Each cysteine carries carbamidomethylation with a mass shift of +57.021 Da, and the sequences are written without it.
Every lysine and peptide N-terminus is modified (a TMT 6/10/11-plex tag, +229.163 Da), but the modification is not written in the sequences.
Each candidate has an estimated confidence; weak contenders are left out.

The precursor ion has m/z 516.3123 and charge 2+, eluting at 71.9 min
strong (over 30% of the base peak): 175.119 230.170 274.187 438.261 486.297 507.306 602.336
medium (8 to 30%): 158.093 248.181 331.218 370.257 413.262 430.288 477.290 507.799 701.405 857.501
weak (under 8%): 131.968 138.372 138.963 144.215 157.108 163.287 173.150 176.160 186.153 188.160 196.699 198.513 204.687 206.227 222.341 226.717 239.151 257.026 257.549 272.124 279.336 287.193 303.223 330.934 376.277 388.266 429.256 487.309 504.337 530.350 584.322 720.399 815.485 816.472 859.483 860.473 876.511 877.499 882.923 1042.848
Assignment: GISDVRR (prob. 0.60)
Neutral mass: 1030.610 Da
Assignments: y1-H2O (157.108), y1-NH3 (158.093), y1 (175.119), cleaved tag (230.170), b1 (287.193), y2 (331.218), y3-NH3 (413.262), b6^2 (429.256), y3 (430.288), b3 (487.309), precursor-H2O^2 (507.306), precursor-NH3^2 (507.799), b4-H2O (584.322), b4 (602.336), b5 (701.405), b6 (857.501)

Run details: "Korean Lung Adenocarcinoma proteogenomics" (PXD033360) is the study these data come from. The sample was taken from Homo sapiens. Sample details: material: lung tissue; clinical group: never-smoker lung adenocarcinoma without EGFR or ALK alteration; extract: tryptic peptides, high-pH reversed-phase fraction, global proteome; fraction: 8. Proteolytic enzyme: trypsin. Spectra were recorded on Q Exactive using HCD fragmentation.